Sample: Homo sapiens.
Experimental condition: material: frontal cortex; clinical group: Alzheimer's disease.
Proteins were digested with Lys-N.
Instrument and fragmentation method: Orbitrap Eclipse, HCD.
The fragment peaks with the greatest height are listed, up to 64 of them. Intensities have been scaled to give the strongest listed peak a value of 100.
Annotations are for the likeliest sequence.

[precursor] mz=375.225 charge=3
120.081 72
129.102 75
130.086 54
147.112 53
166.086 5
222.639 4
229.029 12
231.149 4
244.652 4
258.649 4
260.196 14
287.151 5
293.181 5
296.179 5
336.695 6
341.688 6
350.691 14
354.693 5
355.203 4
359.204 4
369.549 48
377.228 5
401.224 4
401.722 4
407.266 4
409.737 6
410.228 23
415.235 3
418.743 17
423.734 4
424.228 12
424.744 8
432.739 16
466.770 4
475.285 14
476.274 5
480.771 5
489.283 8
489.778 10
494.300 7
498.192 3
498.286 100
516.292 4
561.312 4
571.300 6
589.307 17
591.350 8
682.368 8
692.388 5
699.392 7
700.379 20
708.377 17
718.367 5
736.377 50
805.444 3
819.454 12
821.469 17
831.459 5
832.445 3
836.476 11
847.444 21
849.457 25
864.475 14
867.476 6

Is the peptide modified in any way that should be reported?
Modifications to report: none.

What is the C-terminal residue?
The residue is lysine (K).

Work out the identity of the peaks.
[(120.081, "imm. F"), (129.102, "y1-H2O+"), (130.086, "y1-NH3+"), (147.112, "y1+"), (258.649, "b4-NH3++"), (260.196, "y2+"), (296.179, "y5++"), (350.691, "b6-NH3++"), (359.204, "b6++"), (369.549, "precursor-NH3+++"), (407.266, "y3+"), (423.734, "b7-H2O++"), (424.228, "b7-NH3++"), (432.739, "b7++"), (480.771, "b8-NH3++"), (489.283, "b8++"), (489.778, "y8-NH3++"), (494.300, "y4+"), (498.286, "y8++"), (516.292, "b4-NH3+"), (591.350, "y5+"), (692.388, "y6+"), (699.392, "b6-H2O+"), (700.379, "b6-NH3+"), (831.459, "y7-NH3+"), (836.476, "a7+"), (847.444, "b7-NH3+"), (864.475, "b7+")]

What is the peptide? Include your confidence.
KFRTPSFLK, secure

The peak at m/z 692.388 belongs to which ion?
m/z 692.388 represents y6+, namely the last 6 residues (TPSFLK), charge 1+.

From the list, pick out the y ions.
y1, y2, y3, y4, y5, y6 and y8.

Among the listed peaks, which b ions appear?
b6, b7 and b8.

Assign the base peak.
m/z 498.286 corresponds to y8++, i.e. the last 8 residues (FRTPSFLK), charge 2+.